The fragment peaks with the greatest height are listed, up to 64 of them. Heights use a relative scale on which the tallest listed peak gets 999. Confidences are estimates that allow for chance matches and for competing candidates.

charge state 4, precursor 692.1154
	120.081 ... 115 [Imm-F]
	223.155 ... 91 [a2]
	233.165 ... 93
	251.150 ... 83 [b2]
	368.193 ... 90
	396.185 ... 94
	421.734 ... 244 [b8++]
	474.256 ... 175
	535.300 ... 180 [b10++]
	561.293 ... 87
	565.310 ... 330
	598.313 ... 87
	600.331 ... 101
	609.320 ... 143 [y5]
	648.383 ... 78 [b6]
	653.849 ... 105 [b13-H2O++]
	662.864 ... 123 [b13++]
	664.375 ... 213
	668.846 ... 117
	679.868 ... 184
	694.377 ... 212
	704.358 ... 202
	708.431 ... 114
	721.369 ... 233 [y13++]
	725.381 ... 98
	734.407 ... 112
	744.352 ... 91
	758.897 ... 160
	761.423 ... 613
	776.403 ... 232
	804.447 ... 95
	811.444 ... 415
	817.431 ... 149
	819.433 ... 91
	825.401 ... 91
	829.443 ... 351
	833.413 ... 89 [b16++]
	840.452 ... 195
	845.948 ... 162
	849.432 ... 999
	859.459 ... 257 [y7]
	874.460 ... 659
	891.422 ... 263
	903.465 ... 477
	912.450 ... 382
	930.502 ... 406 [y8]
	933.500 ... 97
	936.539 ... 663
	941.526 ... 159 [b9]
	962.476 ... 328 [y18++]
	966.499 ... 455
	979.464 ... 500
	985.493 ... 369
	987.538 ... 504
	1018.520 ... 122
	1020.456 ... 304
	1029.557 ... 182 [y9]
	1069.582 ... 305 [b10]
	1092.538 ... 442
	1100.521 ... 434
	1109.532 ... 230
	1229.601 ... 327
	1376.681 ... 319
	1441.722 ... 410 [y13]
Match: HILNLGHGVQPGTPEDAVAHLFEVSK
Probability correct: 90%
Mods: none
Elemental formula: C124H193N35O37
Matched intensity: 22%
Bonds covered: 11 of 25
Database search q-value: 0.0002
Observed mass: 2764.432 Da

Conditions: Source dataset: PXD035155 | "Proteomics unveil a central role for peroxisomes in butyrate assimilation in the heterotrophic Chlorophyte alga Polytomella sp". Species sampled: Polytomella sp. SAG 198.80. Digest: trypsin. The peptides were measured on Q Exactive HF.